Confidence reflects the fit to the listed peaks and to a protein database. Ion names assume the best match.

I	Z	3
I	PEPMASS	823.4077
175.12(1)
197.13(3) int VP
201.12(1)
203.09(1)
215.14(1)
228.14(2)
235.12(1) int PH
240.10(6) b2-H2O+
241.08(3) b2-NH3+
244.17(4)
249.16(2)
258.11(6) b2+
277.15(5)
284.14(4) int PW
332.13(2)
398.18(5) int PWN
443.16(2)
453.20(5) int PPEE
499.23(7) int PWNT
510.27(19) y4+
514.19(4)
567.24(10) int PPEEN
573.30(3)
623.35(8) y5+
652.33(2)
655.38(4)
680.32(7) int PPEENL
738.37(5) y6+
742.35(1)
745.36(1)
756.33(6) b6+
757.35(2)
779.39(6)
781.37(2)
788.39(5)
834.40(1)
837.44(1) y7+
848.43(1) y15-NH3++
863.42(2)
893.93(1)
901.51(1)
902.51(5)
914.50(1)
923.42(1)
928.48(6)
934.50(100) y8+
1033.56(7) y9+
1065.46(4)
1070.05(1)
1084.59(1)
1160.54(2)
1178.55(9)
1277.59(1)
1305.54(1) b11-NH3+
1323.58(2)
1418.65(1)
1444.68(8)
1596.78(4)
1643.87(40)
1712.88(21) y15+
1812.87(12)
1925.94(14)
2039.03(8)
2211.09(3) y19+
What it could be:
1. EQPWNTPPEENLVPVDLPHEK: 90%
Calculated monoisotopic mass: 2467.2020 Da | Precursor mass error: -0.3 ppm | Share of listed intensity explained: 56% | Protein match: Major facilitator superfamily (MFS) profile domain-containing protein (NEMVEDRAFT_v1g239967, A7RQH0) | Residues: 433-453 | Residues whose order the peaks leave open: E1-Q2, P3-T6, P7-L12, P18-K21

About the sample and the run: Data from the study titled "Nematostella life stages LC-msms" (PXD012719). The sample was prepared from Nematostella vectensis. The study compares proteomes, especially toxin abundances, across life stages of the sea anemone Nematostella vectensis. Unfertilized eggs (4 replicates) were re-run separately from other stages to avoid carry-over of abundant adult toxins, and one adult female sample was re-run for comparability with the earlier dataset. Enzyme: trypsin. Source instrument: Q Exactive. Charge deconvolution was applied to those fragments whose charge was readable.